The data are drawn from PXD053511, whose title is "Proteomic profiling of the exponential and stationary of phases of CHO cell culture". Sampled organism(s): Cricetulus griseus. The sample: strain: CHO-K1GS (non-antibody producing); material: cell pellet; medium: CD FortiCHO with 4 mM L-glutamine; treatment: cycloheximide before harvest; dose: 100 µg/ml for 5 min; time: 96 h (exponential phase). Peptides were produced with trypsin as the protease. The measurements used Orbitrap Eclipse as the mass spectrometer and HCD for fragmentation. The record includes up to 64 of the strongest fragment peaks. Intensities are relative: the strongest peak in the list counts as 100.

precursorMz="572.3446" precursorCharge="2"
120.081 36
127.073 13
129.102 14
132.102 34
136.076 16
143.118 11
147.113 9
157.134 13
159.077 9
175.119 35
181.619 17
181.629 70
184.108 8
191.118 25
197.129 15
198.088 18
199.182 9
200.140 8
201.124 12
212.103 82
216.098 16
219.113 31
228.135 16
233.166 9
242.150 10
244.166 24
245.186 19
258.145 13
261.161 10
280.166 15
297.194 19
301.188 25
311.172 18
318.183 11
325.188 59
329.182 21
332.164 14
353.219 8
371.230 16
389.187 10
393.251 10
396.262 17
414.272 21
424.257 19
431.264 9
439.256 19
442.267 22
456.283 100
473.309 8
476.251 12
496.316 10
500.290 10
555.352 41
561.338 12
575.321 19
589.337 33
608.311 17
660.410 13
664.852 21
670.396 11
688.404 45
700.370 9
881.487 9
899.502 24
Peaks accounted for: 132.102 y1, 245.186 y2, 456.283 y4, 555.352 y5, 159.077 b2, 216.098 b3, 329.182 b4, 442.267 b5, 589.337 b6, 688.404 b7, 899.502 b9, 439.256 y4-NH3, 198.088 b3-H2O, 311.172 b4-H2O, 424.257 b5-H2O, 670.396 b7-H2O, 881.487 b9-H2O, 301.188 a4, 414.272 a5, 561.338 a6, 660.410 a7, 258.145 SGL internal, 325.188 PNI internal, 371.230 SGLL internal, 431.264 GLLF internal, 120.081 immonium F
Proposed peptides:
  ASGLLFVPNIL - high
Calculated monoisotopic mass: 1142.6699 Da | Bonds covered: 8 of 10 | Source protein: Endonuclease (Endog, A0A8C2N0M0) | Protein's organism: Cricetulus griseus | Precursor neutral mass: 1142.675 Da